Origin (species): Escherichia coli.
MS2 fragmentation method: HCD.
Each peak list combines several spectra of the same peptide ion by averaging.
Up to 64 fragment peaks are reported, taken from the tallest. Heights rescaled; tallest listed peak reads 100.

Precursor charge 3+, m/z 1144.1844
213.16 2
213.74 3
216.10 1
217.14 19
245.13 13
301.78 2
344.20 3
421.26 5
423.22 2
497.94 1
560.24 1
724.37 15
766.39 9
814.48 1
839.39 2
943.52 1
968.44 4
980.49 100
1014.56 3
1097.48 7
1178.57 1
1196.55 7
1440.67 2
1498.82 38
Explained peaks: 423.22 (y3), 724.37 (y6), 839.39 (y7), 968.44 (y8), 1196.55 (y10), 1440.67 (y12)
Peptide call: MKDIDT[Phospho]LISNNALWS[Phospho]KMLVEEDPGFFEK [doubtful]; else MKDIDTLIS[Phospho]NNALWS[Phospho]KMLVEEDPGFFEK [doubtful]; else MKDIDT[Phospho]LIS[Phospho]NNALWSKMLVEEDPGFFEK [doubtful]
Protein match: Carbonic anhydrase 2 (can, P61517)
Protein positions: 1-28